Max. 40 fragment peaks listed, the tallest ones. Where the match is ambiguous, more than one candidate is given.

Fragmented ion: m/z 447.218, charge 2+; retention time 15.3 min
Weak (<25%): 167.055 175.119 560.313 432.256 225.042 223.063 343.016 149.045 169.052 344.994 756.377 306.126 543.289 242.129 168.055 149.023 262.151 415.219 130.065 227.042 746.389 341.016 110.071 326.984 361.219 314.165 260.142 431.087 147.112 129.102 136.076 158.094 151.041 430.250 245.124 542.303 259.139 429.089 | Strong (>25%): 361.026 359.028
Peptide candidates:
- M(ox)WQAVSR 0.99
Modifications: oxidation on M1
Elemental formula: C38H60N12O11S
Monoisotopic mass: 892.4225 Da
Measured neutral mass: 892.421 Da
Marked peaks:
- 158.094: y1-NH3
- 175.119: y1
- 245.124: y2-NH3
- 262.151: y2
- 306.126: a2
- 361.219: y3
- 415.219: prec-CH4SO 2+
- 432.256: y4
- 542.303: y5-H2O
- 543.289: y5-NH3
- 560.313: y5
- 746.389: y6

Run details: Cleaved with trypsin. Tandem mass spectra were obtained on Q Exactive by means of HCD fragmentation.